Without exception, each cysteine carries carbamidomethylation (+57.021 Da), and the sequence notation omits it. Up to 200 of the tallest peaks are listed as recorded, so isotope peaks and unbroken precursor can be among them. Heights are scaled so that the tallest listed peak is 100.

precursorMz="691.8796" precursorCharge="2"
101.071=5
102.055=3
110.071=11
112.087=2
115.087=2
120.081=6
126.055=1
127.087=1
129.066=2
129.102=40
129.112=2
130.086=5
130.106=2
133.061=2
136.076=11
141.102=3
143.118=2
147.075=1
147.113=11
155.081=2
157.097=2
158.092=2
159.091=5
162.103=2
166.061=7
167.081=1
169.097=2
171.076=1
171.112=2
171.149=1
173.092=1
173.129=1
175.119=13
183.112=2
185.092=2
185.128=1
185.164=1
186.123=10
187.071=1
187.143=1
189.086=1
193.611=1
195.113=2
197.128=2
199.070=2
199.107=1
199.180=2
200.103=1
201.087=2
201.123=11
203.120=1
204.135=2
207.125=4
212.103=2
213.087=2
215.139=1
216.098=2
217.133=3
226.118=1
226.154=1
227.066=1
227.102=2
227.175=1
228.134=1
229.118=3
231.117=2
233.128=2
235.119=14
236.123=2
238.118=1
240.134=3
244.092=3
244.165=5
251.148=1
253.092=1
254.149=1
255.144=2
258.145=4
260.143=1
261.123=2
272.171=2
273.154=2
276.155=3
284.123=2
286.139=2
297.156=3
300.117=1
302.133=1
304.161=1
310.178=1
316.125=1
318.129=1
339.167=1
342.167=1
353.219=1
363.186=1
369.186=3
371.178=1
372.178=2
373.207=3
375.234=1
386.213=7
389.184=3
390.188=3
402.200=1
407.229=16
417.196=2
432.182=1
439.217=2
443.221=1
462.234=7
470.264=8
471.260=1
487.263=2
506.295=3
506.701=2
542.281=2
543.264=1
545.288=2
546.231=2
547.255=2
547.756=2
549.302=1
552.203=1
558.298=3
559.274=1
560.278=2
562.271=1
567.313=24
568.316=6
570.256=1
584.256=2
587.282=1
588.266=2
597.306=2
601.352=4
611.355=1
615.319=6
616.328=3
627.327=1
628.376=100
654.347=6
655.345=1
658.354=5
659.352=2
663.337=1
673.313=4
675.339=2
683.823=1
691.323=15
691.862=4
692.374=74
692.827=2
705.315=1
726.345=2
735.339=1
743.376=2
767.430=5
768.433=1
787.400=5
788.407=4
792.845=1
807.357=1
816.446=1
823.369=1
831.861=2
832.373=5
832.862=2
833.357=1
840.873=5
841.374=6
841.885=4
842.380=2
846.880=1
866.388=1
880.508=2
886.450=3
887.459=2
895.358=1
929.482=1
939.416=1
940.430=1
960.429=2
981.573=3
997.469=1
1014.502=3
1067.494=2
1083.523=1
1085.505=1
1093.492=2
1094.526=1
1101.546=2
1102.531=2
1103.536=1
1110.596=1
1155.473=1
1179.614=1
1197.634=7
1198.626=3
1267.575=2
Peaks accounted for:
ion	m/z
y1	147.113
y2	276.155
y3	373.207
y4	470.264
y5	567.313
y6	654.347
y7	767.430
y8	880.508
y10	1110.596
y11	1197.634
b2	186.123
b3	273.154
b4	402.200
b8	816.446
y1-H2O	129.102
y1-NH3	130.086
y2-H2O	258.145
y5-H2O	549.302
y11-H2O	1179.614
b2-NH3	169.097
b3-H2O	255.144
E immonium	102.055
y1-H2O iso1	130.106
y5 iso1	568.316
y6 iso1	655.345
y7 iso1	768.433
Peptide call: GKSETILSPPPEK [99%]
Chemical formula: C61H103N15O21
Mass error: -0.5 ppm
Share of listed intensity explained: 20%
Bond coverage: 11 of 12
Species: Homo sapiens
Precursor neutral mass: 1381.745 Da

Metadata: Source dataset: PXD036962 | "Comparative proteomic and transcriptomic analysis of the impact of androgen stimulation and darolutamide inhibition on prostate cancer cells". The sample under study is from Homo sapiens. For digestion, trypsin was used. Mass spectrometer Q Exactive Plus, fragmentation HCD.